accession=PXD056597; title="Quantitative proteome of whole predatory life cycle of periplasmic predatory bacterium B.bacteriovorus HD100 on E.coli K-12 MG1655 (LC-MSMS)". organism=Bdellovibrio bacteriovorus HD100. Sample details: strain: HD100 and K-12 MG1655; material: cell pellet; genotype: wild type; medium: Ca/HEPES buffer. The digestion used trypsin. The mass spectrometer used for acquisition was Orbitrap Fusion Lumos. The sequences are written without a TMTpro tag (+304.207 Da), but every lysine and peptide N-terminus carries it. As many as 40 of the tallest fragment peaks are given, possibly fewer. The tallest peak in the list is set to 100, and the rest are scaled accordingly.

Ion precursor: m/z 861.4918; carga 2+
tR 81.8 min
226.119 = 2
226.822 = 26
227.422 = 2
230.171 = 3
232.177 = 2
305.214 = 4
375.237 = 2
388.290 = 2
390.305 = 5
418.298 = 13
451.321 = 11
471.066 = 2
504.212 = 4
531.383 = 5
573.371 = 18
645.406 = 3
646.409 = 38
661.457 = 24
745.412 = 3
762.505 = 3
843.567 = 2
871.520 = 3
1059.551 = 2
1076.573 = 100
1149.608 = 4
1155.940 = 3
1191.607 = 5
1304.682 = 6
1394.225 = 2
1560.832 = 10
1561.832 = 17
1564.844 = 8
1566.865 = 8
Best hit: LLDPQYDVVSLR
Confidence: 0.90
Next best: LLDPQYDVVSIR (0.05)
Modified residues: only the fixed ones
Molecular formula: C72[13C]7H129N17[15N]2O23
Calculated monoisotopic mass: 1720.9684 Da
Share of listed intensity explained: 62%
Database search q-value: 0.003
Species: Bdellovibrio bacteriovorus
Residues whose order the peaks leave open: P4-Q5, Y6-D7, S10-R12
Peak labels, taking the likeliest candidate: 226.119 is internal-PQ, 305.214 is cleaved tag, 375.237 is y3, 390.305 is a1, 418.298 is b1, 504.212 is internal-DPQY, 531.383 is b2, 573.371 is y5, 646.409 is b3, 871.520 is b5, 1059.551 is y9-NH3, 1076.573 is y9, 1149.608 is b7, 1191.607 is y10, 1304.682 is y11